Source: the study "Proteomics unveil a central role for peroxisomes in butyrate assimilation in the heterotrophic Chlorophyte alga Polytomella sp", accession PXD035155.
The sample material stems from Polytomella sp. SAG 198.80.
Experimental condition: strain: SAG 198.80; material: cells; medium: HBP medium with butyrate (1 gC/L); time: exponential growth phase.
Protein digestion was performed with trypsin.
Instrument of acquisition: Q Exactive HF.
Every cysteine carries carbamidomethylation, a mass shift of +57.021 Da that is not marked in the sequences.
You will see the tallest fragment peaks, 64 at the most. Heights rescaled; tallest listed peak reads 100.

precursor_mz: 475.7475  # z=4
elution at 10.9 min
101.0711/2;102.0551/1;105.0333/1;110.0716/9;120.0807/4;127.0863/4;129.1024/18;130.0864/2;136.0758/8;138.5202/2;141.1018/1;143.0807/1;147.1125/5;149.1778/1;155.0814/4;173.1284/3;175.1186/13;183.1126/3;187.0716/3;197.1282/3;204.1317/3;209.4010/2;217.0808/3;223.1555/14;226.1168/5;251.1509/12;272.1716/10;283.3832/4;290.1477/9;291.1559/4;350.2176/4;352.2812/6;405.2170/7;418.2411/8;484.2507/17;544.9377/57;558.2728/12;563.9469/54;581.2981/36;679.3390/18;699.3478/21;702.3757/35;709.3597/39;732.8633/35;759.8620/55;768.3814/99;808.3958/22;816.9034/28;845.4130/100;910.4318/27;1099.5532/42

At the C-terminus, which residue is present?
Arginine, R.

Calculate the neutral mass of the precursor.
The value is 1898.961 Da, the product of (m/z − 1.00728) and 4.

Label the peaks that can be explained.
101.07 -> imm Q, 102.06 -> imm E, 127.09 -> internal PG-CO, 136.08 -> imm Y, 155.08 -> internal PG, 175.12 -> y(1), 187.07 -> internal EG, 226.12 -> internal GPA, 290.15 -> y(2), 291.16 -> y(4)(2+), 418.24 -> y(3), 544.94 -> y(14)(3+), 563.95 -> y(15)(3+), 581.30 -> y(4), 709.36 -> y(5), 732.86 -> y(12)(2+), 759.86 -> y(13)-NH3(2+), 768.38 -> y(13)(2+), 808.40 -> y(14)-NH3(2+), 816.90 -> y(14)(2+), 845.41 -> y(15)(2+)

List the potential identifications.
* LPGPASRPEGTQQYKDR [99%]

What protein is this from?
Alpha-glucan water dikinase-like N-terminal Ig-like domain-containing protein (PPAR00522_LOCUS11356, A0A7S0UXU7, Polytomella parva), residues 140 to 156.